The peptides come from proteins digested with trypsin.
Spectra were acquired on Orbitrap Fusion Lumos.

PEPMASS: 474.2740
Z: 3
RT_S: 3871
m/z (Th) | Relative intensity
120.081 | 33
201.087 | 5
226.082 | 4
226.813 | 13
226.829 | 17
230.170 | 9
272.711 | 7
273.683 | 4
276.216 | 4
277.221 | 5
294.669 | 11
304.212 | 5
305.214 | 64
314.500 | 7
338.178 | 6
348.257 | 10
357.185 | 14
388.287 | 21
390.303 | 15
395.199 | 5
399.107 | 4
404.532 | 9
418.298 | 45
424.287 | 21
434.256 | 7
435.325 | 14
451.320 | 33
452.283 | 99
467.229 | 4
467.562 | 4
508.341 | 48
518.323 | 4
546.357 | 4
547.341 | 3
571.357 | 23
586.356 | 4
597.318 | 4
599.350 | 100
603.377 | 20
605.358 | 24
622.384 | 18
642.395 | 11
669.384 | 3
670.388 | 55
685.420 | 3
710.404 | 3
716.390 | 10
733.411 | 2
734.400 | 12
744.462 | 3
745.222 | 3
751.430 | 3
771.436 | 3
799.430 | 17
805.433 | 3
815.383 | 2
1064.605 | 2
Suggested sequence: [+304.2071]-FFAENGK[+304.2071]
ID confidence: 99%
Other possibilities: -
Elemental formula: C54[13C]14H103N11[15N]4O17
Calculated monoisotopic mass: 1419.8007 Da
Explained intensity: 65%
Bonds covered: 6 of 6
Measured neutral mass: 1419.800 Da
Fragment annotation:
m/z 120.08: imm F
m/z 201.09: internal AE
m/z 305.21: whole tag
m/z 424.29: a1
m/z 451.32: y1
m/z 452.28: b1
m/z 508.34: y2
m/z 571.36: a2
m/z 599.35: b2
m/z 605.36: y3-NH3
m/z 622.38: y3
m/z 642.40: a3
m/z 670.39: b3
m/z 733.41: y4-H2O
m/z 734.40: y4-NH3
m/z 751.43: y4
m/z 771.44: a4
m/z 799.43: b4
m/z 805.43: y5-NH3